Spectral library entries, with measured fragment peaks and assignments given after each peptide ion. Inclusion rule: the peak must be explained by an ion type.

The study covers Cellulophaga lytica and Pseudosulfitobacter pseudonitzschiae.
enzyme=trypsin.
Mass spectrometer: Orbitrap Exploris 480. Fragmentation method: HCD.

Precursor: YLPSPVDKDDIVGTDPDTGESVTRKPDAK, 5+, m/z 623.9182
<pre>
129.102[112] = y1-H2O+
136.076[537] = immonium Y
147.113[49] = y1+
157.097[203] = int. VG
185.092[298] = int. PS
213.087[106] = int. DP
218.150[225] = y2+
249.160[749] = a2+
277.155[237] = b2+
381.215[52] = int. PSPV
430.231[75] = y4+
496.242[53] = int. PSPVD
500.927[520] = y14+++
594.323[206] = y11++
635.842[54] = y12-H2O++
639.341[50] = b6-H2O+
644.847[410] = y12++
693.354[60] = y13-H2O++
702.361[238] = y13++
741.882[200] = b14-H2O++
750.887[999] = b14++
808.401[149] = b15++
820.406[121] = y23+++
858.922[56] = y16++
878.431[111] = y17-H2O++
882.460[69] = b8-H2O+
885.779[179] = y25+++
887.437[357] = y17++
914.780[68] = y26+++
936.969[120] = y18++
1130.535[75] = b10+
1243.611[56] = b11+
</pre>
Confidence in the match: 0.99

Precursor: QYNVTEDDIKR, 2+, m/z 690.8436
<pre>
101.071[57] = a1+
136.076[41] = immonium Y
173.130[46] = int. VT-CO
175.119[170] = y1+
201.123[98] = int. VT
231.100[34] = int. TE
264.134[238] = a2+
274.119[76] = b2-H2O+
275.101[85] = b2-NH3+
278.115[30] = int. YN
292.130[144] = b2+
303.217[35] = y2+
330.167[285] = int. VTE
388.160[82] = b3-H2O+
389.146[376] = b3-NH3+
406.173[126] = b3+
416.299[127] = y3+
438.721[58] = y7++
487.232[49] = b4-H2O+
488.220[63] = b4-NH3+
505.240[28] = b4+
531.327[123] = y4+
545.284[63] = y9++
589.268[52] = b5-NH3+
626.805[62] = y10++
646.355[143] = y5+
681.837[851] = parent-H2O++
775.395[260] = y6+
876.444[999] = y7+
975.514[271] = y8+
1072.526[57] = y9-NH3+
1089.555[506] = y9+
1252.608[71] = y10+
</pre>
Confidence in the match: 0.99

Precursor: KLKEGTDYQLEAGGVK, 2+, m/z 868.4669
<pre>
129.102[836] = y1-H2O+
130.086[37] = y1-NH3+
147.113[160] = y1+
224.176[49] = b2-H2O+
242.187[222] = b2+
246.182[70] = y2+
303.203[84] = y3+
360.224[217] = y4+
370.282[211] = b3+
371.227[55] = int. LKE
431.262[373] = y5+
481.315[216] = b4-H2O+
499.327[136] = b4+
556.344[70] = b5+
560.305[176] = y6+
644.332[40] = b11-H2O++
657.390[61] = b6+
673.385[147] = y7+
738.871[58] = y14-H2O++
739.372[104] = y14-NH3++
745.884[139] = b14++
747.876[999] = y14++
772.422[212] = b7+
795.407[146] = b15++
795.915[223] = y15-NH3++
801.449[118] = y8+
804.421[371] = y15++
859.462[400] = parent-H2O++
859.961[590] = parent-NH3++
964.511[361] = y9+
1063.535[98] = b9+
1079.528[171] = y10+
1176.617[96] = b10+
1180.585[106] = y11+
1181.582[109] = y11+ iso1
1237.610[554] = y12+
1305.660[159] = b11+
1366.651[537] = y13+
1376.710[75] = b12+
1377.717[82] = b12+ iso1
1490.755[60] = b14+
1494.756[195] = y14+
1589.833[51] = b15+
1590.816[50] = y15-NH3+
1607.842[44] = y15+
1608.856[57] = y15+ iso1
</pre>
Confidence in the match: 0.99